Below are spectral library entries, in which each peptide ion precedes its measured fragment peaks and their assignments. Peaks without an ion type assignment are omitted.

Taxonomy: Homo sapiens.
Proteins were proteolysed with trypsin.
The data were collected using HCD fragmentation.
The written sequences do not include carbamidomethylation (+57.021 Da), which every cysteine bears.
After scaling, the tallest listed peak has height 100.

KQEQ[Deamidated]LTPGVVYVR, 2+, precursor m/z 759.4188
	175.119 = 13 "y1"
	239.150 = 15 "b2-H2O"
	240.134 = 19 "b2-NH3"
	257.161 = 15 "b2"
	386.206 = 7 "b3"
	437.249 = 6 "y3"
	515.246 = 6 "b4"
	536.321 = 5 "y4"
	628.329 = 7 "b5"
	686.371 = 12 "y12-H2O 2+"
	711.364 = 13 "b6-H2O"
	729.371 = 22 "b6"
	750.411 = 5 "p-H2O 2+"
	750.910 = 27 "p-NH3 2+"
	789.459 = 100 "y7"
	890.507 = 50 "y8"
	1003.594 = 36 "y9"
	1132.630 = 30 "y10"
	1261.685 = 71 "y11"
	1372.712 = 6 "y12-NH3"
	1389.736 = 24 "y12"
Assignment confidence: 99%